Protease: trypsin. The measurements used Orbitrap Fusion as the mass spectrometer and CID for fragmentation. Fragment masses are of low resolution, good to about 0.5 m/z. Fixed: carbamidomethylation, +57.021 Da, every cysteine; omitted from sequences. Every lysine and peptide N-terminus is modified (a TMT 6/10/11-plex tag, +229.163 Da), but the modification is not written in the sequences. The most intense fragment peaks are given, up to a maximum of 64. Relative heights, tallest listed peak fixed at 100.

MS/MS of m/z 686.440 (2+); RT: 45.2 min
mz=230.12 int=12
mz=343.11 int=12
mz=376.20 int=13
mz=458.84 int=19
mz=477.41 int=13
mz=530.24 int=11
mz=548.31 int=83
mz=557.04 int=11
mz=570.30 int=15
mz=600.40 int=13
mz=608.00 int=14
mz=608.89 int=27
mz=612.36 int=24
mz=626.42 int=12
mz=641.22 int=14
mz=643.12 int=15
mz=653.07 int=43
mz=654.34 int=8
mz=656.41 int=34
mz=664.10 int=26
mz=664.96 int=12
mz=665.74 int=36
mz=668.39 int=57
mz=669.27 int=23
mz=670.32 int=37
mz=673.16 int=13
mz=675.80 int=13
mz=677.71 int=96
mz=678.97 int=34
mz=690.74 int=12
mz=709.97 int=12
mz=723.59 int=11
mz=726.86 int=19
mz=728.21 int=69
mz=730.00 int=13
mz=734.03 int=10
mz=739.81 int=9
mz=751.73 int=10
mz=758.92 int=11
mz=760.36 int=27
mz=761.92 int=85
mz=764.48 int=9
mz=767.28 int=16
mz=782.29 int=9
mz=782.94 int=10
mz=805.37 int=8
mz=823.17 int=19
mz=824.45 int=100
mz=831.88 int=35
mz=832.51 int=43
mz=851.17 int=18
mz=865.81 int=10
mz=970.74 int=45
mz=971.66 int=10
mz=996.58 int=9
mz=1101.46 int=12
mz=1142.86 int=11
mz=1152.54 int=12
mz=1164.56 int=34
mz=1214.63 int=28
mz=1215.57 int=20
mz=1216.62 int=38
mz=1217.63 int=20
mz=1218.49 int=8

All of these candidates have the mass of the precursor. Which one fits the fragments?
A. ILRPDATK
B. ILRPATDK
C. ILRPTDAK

The peptide is ILRPDATK (A).

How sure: 99%
Ion assignments: 824.45 -> b5 | 677.71 -> precursor-H2O 2+ | 548.31 -> y3 | 760.36 -> y5 | 612.36 -> b3 | 458.84 -> y6 2+ | 376.20 -> y1 | 477.41 -> y2 | 343.11 -> b1 | 530.24 -> y3-H2O | 996.58 -> b7